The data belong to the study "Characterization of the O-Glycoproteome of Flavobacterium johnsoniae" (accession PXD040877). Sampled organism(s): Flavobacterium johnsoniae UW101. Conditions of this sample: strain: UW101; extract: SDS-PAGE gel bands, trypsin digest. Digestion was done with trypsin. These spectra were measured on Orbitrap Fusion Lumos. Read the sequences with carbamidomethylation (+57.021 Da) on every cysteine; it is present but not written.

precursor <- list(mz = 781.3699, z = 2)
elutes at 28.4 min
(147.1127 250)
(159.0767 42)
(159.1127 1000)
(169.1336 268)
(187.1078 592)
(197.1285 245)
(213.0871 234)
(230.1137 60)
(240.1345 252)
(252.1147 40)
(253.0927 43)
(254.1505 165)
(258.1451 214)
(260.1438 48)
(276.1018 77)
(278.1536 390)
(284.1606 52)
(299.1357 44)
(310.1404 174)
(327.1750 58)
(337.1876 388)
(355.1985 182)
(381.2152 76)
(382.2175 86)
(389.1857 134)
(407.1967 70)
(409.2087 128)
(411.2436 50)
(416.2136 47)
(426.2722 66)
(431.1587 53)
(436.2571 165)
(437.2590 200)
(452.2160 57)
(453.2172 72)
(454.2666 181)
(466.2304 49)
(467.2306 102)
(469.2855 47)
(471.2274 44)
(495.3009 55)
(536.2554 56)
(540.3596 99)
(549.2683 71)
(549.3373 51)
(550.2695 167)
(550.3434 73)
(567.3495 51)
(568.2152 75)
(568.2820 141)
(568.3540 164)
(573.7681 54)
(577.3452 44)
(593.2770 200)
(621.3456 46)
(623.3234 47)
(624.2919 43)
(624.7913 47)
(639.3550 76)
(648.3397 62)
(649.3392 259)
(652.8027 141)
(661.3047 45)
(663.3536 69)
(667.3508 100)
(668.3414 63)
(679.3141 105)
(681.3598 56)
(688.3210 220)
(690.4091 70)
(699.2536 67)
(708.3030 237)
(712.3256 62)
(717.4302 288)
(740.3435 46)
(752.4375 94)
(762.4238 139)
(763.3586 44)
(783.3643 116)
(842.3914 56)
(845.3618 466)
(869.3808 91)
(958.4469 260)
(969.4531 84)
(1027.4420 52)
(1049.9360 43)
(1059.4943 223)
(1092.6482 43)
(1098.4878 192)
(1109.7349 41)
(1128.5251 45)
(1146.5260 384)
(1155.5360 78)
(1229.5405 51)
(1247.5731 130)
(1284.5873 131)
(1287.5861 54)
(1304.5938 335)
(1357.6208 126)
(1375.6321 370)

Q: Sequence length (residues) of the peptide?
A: It has 14 residues.

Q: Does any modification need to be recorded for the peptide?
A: Modifications to report: none.

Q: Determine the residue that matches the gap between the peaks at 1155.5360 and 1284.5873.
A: The gap amounts to 129.0513; the matching residue is glutamate (E) at residue mass 129.0426.

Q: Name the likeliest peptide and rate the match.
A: SVAGTSTLHDWEMK (99%)

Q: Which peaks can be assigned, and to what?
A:
147.1127: y(1)
159.0767: GT internal
159.1127: a(2)
187.1078: b(2)
230.1137: AGT internal
240.1345: b(3)-H2O
253.0927: HD internal
258.1451: b(3)
260.1438: y(2)-H2O
278.1536: y(2)
389.1857: y(3)-H2O
407.1967: y(3)
416.2136: b(5)
431.1587: DWE internal
568.2152: HDWE internal
573.7681: y(9)++
593.2770: y(4)
624.2919: y(10)++
624.7913: y(10)++ M+1
652.8027: y(11)++
679.3141: y(12)-H2O++
688.3210: y(12)++
708.3030: y(5)
845.3618: y(6)
958.4469: y(7)
1059.4943: y(8)
1128.5251: y(9)-H2O
1146.5260: y(9)
1155.5360: b(11)
1247.5731: y(10)
1284.5873: b(12)
1304.5938: y(11)
1357.6208: y(12)-H2O
1375.6321: y(12)

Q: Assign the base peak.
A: For m/z 159.1127, the assignment is a(2): the first 2 residues (SV), charge 1+, minus CO.

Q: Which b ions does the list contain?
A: b2, b3, b5, b11 and b12.